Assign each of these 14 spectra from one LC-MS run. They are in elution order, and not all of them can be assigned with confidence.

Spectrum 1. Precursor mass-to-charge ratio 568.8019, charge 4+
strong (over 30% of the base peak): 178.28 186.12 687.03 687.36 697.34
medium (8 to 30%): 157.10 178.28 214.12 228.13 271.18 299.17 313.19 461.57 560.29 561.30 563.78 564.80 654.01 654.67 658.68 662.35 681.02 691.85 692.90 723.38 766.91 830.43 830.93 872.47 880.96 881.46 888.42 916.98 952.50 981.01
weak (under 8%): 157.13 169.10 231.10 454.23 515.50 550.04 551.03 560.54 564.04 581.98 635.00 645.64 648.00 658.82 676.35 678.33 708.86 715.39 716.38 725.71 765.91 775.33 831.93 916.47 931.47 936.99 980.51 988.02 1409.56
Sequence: unassigned

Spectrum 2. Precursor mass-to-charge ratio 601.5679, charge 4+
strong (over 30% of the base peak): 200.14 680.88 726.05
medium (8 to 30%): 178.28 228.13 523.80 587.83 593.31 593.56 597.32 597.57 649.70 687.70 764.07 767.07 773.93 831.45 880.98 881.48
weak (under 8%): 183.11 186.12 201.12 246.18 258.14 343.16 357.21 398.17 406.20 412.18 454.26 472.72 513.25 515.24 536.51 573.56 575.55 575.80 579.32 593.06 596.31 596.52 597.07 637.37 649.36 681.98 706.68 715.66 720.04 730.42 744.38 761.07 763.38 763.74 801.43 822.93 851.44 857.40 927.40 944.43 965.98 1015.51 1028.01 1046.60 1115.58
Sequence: NLDDGKVDSVSVQPVRGVYEVK
How sure: confident
Could also be: -
Source protein: ATP-dependent zinc metalloprotease FtsH (ftsH, P37476)
Species: Bacillus subtilis
What each peak is: 186.12 is internal GK | 200.14 is a2 | 228.13 is b2 | 246.18 is y2 | 343.16 is b3 | 357.21 is y3-H2O | 454.26 is y12^3 | 472.72 is b9^2 | 513.25 is b10-H2O^2 | 523.80 is y9^2 | 579.32 is y10-NH3^2 | 587.83 is y10^2 | 597.07 is prec-H2O^4 | 597.32 is prec-NH3^4 | 597.57 is prec-NH3^4 M+1 | 649.36 is y18^3 | 649.70 is y18^3 M+1 | 680.88 is y12^2 | 687.70 is y19^3 | 726.05 is y20^3 | 730.42 is y13^2 | 763.74 is y21^3 | 764.07 is y21^3 M+1 | 773.93 is y14^2 | 822.93 is y15-NH3^2 | 831.45 is y15^2 | 857.40 is b8 | 880.98 is y16^2 | 881.48 is y16^2 M+1 | 927.40 is b9-NH3 | 944.43 is b9 | 1046.60 is y9

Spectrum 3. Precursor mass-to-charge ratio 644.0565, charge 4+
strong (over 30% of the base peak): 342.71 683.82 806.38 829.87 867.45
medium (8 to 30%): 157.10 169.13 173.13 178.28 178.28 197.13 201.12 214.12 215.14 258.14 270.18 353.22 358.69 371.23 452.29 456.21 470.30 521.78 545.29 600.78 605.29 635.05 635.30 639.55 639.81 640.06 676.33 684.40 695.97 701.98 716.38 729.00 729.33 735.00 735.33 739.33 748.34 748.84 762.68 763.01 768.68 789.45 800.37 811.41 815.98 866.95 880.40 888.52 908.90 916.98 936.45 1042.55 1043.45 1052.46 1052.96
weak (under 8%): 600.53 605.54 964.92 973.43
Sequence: GVLTVGTEGTYEPFTYHDKDTDK
How sure: confident
Could also be: -
Source protein: L-cystine-binding protein TcyA (tcyA, P42199)
Species: Bacillus subtilis
What each peak is: 157.10 is b2 | 173.13 is internal TV-CO | 197.13 is internal LT-H2O | 201.12 is internal TV | 215.14 is internal LT | 258.14 is internal TVG | 270.18 is b3 | 353.22 is b4-H2O | 371.23 is b4 | 452.29 is b5-H2O | 456.21 is y11^3 | 470.30 is b5 | 639.55 is prec-H2O^4 | 639.81 is prec-NH3^4 | 640.06 is prec-NH3^4 M+1 | 683.82 is y11^2 | 701.98 is y18^3 | 735.00 is y19^3 | 735.33 is y19^3 M+1 | 739.33 is y12-H2O^2 | 748.34 is y12^2 | 748.84 is y12^2 M+1 | 768.68 is y20^3 | 806.38 is y21^3 | 829.87 is y13^2 | 880.40 is y14^2 | 908.90 is y15^2 | 973.43 is y16^2 | 1043.45 is y18-H2O^2 | 1052.46 is y18^2 | 1052.96 is y18^2 M+1

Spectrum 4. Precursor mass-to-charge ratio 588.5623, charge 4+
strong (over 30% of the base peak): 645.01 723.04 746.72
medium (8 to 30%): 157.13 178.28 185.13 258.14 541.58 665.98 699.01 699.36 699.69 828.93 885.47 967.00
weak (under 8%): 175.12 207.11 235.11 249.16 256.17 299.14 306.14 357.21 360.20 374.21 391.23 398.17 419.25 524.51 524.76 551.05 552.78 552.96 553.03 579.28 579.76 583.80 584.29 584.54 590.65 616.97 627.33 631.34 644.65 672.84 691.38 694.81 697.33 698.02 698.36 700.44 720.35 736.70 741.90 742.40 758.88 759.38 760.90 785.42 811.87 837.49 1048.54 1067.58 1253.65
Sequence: LAAYYISSTKGETEHLEAVIR
How sure: confident
Could also be: -
Source protein: TPR repeat-containing protein YvcD (yvcD, O06968)
Species: Bacillus subtilis
What each peak is: 157.13 is a2 | 175.12 is y1 | 185.13 is b2 | 207.11 is internal AY-CO | 235.11 is internal AY | 256.17 is b3 | 306.14 is internal AAY | 398.17 is internal AYY | 419.25 is y7^2 | 552.96 is y15^3 | 590.65 is y16^3 | 627.33 is y11^2 | 645.01 is y17^3 | 691.38 is y12^2 | 699.36 is y18^3 | 699.69 is y18^3 M+1 | 700.44 is y6 | 723.04 is y19^3 | 741.90 is y13^2 | 742.40 is y13^2 M+1 | 746.72 is y20^3 | 785.42 is y14^2 | 828.93 is y15^2 | 837.49 is y7 | 885.47 is y16^2 | 967.00 is y17^2 | 1048.54 is y18^2 | 1067.58 is y9 | 1253.65 is y11

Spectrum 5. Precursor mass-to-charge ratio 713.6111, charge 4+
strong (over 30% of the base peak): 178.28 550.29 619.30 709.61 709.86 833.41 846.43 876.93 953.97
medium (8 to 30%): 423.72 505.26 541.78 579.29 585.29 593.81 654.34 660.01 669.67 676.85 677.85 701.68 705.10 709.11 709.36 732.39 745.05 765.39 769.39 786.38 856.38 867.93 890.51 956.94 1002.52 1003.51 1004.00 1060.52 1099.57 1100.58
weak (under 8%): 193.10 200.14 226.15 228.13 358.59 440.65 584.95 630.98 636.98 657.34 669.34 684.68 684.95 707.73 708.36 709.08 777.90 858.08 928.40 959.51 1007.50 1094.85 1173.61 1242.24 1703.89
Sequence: KINFFDTTLRDGEQSPGVNLNTQEK
How sure: probable
Could also be: -
Source protein: 2-isopropylmalate synthase (leuA, P94565)
Species: Bacillus subtilis
What each peak is: 200.14 is internal IN-CO | 228.13 is internal IN | 423.72 is y7^2 | 505.26 is y4 | 541.78 is y10-NH3^2 | 550.29 is y10^2 | 584.95 is b15^3 | 585.29 is y11-NH3^2 | 593.81 is y11^2 | 619.30 is y5 | 669.34 is b18^3 | 669.67 is b18^3 M+1 | 709.11 is prec-H2O^4 | 709.36 is prec-NH3^4 | 709.61 is prec-NH3^4 M+1 | 709.86 is prec-NH3^4 M+2 | 732.39 is y6 | 745.05 is b20^3 | 765.39 is b6 | 769.39 is b13^2 | 833.41 is b14^2 | 846.43 is y7 | 867.93 is b15-H2O^2 | 876.93 is b15^2 | 953.97 is b17^2 | 1002.52 is y9 | 1003.51 is b18^2 | 1004.00 is b18^2 M+1 | 1060.52 is b19^2 | 1099.57 is y10 | 1100.58 is y10 M+1

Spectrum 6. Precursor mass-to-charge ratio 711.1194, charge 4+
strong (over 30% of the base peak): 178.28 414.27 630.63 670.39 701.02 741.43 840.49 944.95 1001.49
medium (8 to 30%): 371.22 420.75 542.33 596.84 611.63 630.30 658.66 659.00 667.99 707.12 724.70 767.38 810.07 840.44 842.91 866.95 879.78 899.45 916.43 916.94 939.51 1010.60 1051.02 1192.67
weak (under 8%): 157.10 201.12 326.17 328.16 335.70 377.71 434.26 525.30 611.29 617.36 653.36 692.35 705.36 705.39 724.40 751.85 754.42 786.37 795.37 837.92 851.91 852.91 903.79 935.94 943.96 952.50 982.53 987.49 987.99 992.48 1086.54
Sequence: SPFGGGVHTPELHADSLEGLVAQQPGIK
How sure: probable
Could also be: -
Source protein: Pyruvate dehydrogenase E1 component subunit beta (pdhB, P21882)
Species: Bacillus subtilis
What each peak is: 157.10 is a2 | 201.12 is internal SL | 328.16 is internal AQQ | 335.70 is y6^2 | 371.22 is y7^2 | 414.27 is y4 | 420.75 is y8^2 | 525.30 is y5-NH3 | 542.33 is y5 | 611.29 is b18^3 | 611.63 is b18^3 M+1 | 630.30 is b19^3 | 630.63 is b19^3 M+1 | 653.36 is y6-NH3 | 667.99 is b20^3 | 670.39 is y6 | 701.02 is b21^3 | 724.40 is y7-NH3 | 724.70 is b22^3 | 741.43 is y7 | 751.85 is b15^2 | 767.38 is b23^3 | 786.37 is b16-H2O^2 | 795.37 is b16^2 | 810.07 is b24^3 | 840.49 is y8 | 842.91 is b17-H2O^2 | 851.91 is b17^2 | 916.43 is b18^2 | 916.94 is b18^2 M+1 | 935.94 is b19-H2O^2 | 944.95 is b19^2 | 992.48 is b20-H2O^2 | 1001.49 is b20^2 | 1010.60 is y10 | 1051.02 is b21^2 | 1086.54 is b22^2

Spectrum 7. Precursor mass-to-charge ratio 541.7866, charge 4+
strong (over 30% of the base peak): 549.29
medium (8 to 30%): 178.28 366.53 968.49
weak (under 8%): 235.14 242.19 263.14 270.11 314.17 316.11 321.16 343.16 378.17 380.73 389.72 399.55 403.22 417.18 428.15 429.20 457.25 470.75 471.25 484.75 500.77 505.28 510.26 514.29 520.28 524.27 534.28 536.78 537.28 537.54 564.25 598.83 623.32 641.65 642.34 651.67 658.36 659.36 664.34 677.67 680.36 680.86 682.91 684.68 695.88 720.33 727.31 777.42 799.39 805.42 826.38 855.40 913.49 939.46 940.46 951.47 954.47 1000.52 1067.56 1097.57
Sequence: IKPGDFFYVPSGTLHALC[+71.0371]K
How sure: probable
Could also be: -
Source protein: Probable mannose-6-phosphate isomerase GmuF (gmuF, O05511)
Species: Bacillus subtilis
What each peak is: 235.14 is internal YV-CO | 242.19 is b2 | 263.14 is internal YV | 270.11 is internal PGD | 321.16 is y2 | 343.16 is internal PSGT | 366.53 is y10^3 | 399.55 is y11^3 | 403.22 is b7^2 | 417.18 is internal PGDF | 457.25 is y8^2 | 484.75 is b8^2 | 500.77 is y9^2 | 505.28 is y4 | 534.28 is b9^2 | 537.28 is prec-H2O^4 | 549.29 is y10^2 | 564.25 is internal PGDFF | 598.83 is y11^2 | 641.65 is y17^3 | 642.34 is y5 | 658.36 is b6 | 680.36 is y12^2 | 680.86 is y12^2 M+1 | 727.31 is internal PGDFFY | 777.42 is a7 | 805.42 is b7 | 913.49 is y8 | 951.47 is b8-NH3 | 968.49 is b8 | 1000.52 is y9 | 1067.56 is b9 | 1097.57 is y10

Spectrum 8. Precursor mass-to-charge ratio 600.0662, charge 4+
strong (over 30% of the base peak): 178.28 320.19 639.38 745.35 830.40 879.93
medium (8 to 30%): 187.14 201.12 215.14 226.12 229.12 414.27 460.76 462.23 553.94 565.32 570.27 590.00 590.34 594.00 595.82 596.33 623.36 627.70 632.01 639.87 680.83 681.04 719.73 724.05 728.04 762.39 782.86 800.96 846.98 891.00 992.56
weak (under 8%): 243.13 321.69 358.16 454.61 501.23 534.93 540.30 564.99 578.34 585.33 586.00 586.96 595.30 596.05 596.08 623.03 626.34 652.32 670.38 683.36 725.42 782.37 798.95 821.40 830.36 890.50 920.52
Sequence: AEDRDKFEQALGELGVPQPLGK
How sure: probable
Could also be: -
Source protein: Carbamoyl phosphate synthase pyrimidine-specific large chain (pyrAB, P25994)
Species: Bacillus subtilis
What each peak is: 215.14 is internal EL-CO | 226.12 is internal PQ | 243.13 is internal EL | 320.19 is y6^2 | 414.27 is y4 | 534.93 is b14^3 | 553.94 is b15^3 | 586.96 is b16^3 | 639.38 is y6 | 652.32 is b11^2 | 680.83 is b12^2 | 745.35 is b13^2 | 821.40 is b15-H2O^2 | 830.40 is b15^2 | 879.93 is b16^2

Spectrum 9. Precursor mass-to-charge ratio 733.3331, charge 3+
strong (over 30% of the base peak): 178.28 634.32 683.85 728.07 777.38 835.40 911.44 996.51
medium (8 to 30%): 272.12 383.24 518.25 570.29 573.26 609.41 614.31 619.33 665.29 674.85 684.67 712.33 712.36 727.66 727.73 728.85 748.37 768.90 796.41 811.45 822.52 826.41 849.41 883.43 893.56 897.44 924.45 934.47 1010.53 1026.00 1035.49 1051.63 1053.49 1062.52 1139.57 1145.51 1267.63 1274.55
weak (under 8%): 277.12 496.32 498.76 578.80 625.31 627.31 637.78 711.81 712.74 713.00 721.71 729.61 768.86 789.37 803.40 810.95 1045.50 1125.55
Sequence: KNELEYFESM[Oxidation]YEEEITK
How sure: probable
Could also be: -
Source protein: PhoH-like protein (phoH, P46343)
Species: Bacillus subtilis
What each peak is: 573.26 is y9^2 | 614.31 is b5 | 619.33 is y5 | 637.78 is y10^2 | 727.66 is prec-NH3^3 | 748.37 is y6 | 777.38 is b6 | 911.44 is y7 | 924.45 is b7 | 1053.49 is b8 | 1145.51 is y9 | 1274.55 is y10

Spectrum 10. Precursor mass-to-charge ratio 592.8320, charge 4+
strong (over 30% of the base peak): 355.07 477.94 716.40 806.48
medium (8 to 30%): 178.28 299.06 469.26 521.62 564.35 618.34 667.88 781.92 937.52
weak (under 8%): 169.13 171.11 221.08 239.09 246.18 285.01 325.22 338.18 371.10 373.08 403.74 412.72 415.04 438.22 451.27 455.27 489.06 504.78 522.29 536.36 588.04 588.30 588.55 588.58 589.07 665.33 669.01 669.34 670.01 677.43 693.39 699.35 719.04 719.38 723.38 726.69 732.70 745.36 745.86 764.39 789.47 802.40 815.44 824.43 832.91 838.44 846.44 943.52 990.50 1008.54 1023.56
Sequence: SLHLIIEMPVNLTNRVEYVK
How sure: confident
Could also be: -
Source protein: GTP pyrophosphokinase YwaC (ywaC, P39583)
Species: Bacillus subtilis
What each peak is: 246.18 is y2 | 338.18 is b3 | 403.74 is b7^2 | 451.27 is b4 | 469.26 is b8^2 | 477.94 is y12^3 | 504.78 is y8^2 | 521.62 is y13^3 | 536.36 is a5 | 564.35 is b5 | 588.58 is prec-NH3^4 | 618.34 is y10^2 | 667.88 is y11^2 | 677.43 is b6 | 716.40 is y12^2 | 781.92 is y13^2 | 806.48 is b7 | 846.44 is y14^2 | 937.52 is b8 | 1008.54 is y8

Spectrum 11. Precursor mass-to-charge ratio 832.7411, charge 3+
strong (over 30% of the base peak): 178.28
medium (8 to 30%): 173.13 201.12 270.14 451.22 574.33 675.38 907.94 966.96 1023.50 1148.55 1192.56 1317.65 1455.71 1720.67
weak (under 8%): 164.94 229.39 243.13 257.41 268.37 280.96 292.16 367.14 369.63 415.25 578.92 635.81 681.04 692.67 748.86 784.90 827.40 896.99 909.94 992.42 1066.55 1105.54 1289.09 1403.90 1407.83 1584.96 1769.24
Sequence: ISSYIDSYIHSTFSGYTSVNVR
How sure: probable
Could also be: -
Source protein: Uncharacterized protein YdjG (ydjG, O34434)
Species: Bacillus subtilis
What each peak is: 173.13 is a2 | 201.12 is b2 | 270.14 is b3-H2O | 451.22 is b4 | 574.33 is y5 | 675.38 is y6 | 748.86 is b13-H2O^2 | 966.96 is y17^2 | 1023.50 is y18^2 | 1148.55 is y20^2 | 1317.65 is y12

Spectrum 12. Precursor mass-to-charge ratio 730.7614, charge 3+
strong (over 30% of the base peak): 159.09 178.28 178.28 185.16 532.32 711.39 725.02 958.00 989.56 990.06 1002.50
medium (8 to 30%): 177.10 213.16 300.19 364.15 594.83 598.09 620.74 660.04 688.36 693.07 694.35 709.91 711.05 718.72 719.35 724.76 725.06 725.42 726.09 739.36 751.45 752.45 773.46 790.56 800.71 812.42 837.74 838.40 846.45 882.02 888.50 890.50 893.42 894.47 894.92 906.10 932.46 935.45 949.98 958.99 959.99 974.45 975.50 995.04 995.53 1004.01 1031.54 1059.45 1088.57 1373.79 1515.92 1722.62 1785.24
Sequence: IVSEFIKPFKIDQLPLFR
How sure: probable
Could also be: -
Source protein: Surfactin synthase subunit 1 (srfAA, P27206)
Species: Bacillus subtilis
What each peak is: 185.16 is a2 | 213.16 is b2 | 300.19 is b3 | 532.32 is y4 | 660.04 is y16^3 | 693.07 is y17^3 | 724.76 is prec-H2O^3 | 751.45 is y12^2 | 773.46 is y6 | 888.50 is y7 | 989.56 is y16^2 | 990.06 is y16^2 M+1 | 1373.79 is y11

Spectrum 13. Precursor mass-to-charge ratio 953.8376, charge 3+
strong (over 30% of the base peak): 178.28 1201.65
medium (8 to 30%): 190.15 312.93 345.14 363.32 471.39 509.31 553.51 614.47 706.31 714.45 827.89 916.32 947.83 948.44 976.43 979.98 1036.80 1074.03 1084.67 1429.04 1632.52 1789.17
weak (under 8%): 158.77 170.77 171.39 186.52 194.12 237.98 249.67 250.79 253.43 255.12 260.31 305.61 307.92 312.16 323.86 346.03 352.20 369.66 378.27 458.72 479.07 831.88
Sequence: ETNIPVFHDDQHGTAIVTVAGLVNALK
How sure: possible
Could also be: -
What each peak is: 345.14 is b3 | 714.45 is y7 | 831.88 is b15^2 | 947.83 is prec-H2O^3 | 1084.67 is y11 | 1201.65 is y23^2

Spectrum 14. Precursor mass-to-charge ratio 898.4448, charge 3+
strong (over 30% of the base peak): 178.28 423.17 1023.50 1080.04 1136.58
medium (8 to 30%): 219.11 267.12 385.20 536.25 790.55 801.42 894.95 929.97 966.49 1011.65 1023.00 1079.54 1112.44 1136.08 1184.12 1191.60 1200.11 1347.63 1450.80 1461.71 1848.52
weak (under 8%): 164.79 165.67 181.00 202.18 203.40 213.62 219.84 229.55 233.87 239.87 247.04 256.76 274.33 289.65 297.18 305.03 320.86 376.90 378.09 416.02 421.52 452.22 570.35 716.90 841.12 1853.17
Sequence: YMQIIDAAVEVIAENGYHQSQVSK
How sure: probable
Could also be: -
Source protein: Fatty acid metabolism regulator protein (fadR, P94548)
Species: Bacillus subtilis
What each peak is: 267.12 is a2 | 423.17 is b3 | 536.25 is b4 | 929.97 is y17^2 | 1023.00 is y19^2 | 1023.50 is y19^2 M+1 | 1079.54 is y20^2 | 1080.04 is y20^2 M+1 | 1136.08 is y21^2 | 1136.58 is y21^2 M+1 | 1191.60 is y22-NH3^2 | 1200.11 is y22^2 | 1347.63 is y12

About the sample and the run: Source organism: Bacillus subtilis subsp. subtilis str. 168. Experimental condition: strain: 168; material: cells, soluble proteome; treatment: in-cell crosslinking with DSSO; extract: crosslinked peptides enriched by cation exchange and size exclusion chromatography. Digestion: trypsin. The instrument was Orbitrap Fusion Lumos.